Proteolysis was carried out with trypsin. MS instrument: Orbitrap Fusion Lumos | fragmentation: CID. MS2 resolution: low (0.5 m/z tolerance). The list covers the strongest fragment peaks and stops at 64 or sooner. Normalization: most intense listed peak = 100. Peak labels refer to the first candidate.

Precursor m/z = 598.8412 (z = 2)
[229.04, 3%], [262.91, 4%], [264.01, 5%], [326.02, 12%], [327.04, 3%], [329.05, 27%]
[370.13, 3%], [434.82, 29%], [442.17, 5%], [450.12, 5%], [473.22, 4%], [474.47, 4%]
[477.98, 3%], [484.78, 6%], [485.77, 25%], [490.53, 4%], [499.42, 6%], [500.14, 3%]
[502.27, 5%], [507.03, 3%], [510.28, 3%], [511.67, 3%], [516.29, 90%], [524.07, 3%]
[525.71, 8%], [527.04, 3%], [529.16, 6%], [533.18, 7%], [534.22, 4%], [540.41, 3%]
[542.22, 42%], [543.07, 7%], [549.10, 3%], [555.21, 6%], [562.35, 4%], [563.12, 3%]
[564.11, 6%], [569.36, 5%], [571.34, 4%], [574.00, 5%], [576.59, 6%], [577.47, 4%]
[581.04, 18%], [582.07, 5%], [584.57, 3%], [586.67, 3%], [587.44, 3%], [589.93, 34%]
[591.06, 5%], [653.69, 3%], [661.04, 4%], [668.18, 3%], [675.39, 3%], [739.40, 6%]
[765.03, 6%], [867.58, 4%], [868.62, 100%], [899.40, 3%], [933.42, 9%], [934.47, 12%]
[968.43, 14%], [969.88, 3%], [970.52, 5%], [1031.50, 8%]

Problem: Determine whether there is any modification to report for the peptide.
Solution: Affirmative: a TMT 6/10/11-plex tag on the N-terminus.

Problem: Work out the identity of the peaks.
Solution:
571.34 y4
668.18 y5
442.17 b2
529.16 b3
739.40 b5
1031.50 b7
329.05 y2 or b1
868.62 b6 or y7
589.93 p-H2O²⁺

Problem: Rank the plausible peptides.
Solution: (tmt)-VLSPLEYF
Match probability: 99%

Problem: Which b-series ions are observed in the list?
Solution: b2, b3, b5 and b7.

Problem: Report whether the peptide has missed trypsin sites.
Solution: No.